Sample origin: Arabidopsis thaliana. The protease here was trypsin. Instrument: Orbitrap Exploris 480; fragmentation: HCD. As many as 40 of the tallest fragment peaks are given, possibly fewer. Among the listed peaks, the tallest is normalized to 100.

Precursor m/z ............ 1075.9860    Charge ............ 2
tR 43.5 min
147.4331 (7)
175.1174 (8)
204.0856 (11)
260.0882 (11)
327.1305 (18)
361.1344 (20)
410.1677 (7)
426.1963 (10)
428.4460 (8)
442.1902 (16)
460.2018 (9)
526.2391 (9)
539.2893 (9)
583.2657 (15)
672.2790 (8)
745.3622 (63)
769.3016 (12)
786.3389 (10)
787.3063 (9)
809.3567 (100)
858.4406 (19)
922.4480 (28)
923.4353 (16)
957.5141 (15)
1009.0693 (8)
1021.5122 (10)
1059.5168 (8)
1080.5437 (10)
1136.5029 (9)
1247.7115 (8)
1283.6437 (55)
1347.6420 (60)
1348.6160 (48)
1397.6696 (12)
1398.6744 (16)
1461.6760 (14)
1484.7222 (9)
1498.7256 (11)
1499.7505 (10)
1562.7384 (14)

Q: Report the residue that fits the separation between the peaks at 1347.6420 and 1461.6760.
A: The match is asparagine (N): gap 114.0340, residue mass 114.0429.

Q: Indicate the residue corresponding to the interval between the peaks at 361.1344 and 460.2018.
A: It works out to 99.0674, which fits valine (V) (residue mass 99.0684).

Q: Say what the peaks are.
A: 175.1174 [y1], 526.2391 [y4], 583.2657 [y5], 809.3567 [y7], 922.4480 [y8], 1021.5122 [y9], 1347.6420 [y12], 1461.6760 [y13], 1562.7384 [y14], 361.1344 [b4], 460.2018 [b5], 745.3622 [y7-CH4SO], 858.4406 [y8-CH4SO], 957.5141 [y9-CH4SO], 1283.6437 [y12-CH4SO], 1397.6696 [y13-CH4SO], 1498.7256 [y14-CH4SO], 442.1902 [b5-H2O], 672.2790 [b7-H2O], 786.3389 [b8-H2O], 787.3063 [b8-NH3], 260.0882 [internal SGD], 327.1305 [internal PND], 426.1963 [internal PNDV], 1398.6744 [y13-CH4SO M+1]

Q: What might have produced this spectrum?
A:
#1 TSGDVETNPNDVLPEGFM(+15.99)GR: 99%